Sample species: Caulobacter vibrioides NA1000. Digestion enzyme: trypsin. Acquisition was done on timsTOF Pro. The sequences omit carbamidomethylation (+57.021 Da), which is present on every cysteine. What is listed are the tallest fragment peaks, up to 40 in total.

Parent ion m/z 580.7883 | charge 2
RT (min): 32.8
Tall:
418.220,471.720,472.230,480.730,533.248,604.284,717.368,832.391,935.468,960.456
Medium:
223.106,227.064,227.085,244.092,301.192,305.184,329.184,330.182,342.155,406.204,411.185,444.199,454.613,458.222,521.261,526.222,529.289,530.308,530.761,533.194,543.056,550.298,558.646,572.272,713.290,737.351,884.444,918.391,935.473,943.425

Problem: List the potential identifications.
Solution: TVQDLADWGR (prob. 0.99)

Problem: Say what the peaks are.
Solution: int. QD (244.092) | b3+ (329.184) | y3+ (418.220) | y8-H2O++ (471.720) | y8++ (480.730) | y9-H2O++ (521.261) | y4+ (533.248) | prec-NH3++ (572.272) | y5+ (604.284) | y6+ (717.368) | y7+ (832.391) | y8-NH3+ (943.425) | y8+ (960.456)

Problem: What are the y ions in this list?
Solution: y3, y4, y5, y6, y7 and y8.

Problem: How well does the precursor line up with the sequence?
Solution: Taking 580.7884 as the calculated m/z, the error equals -0.1 ppm.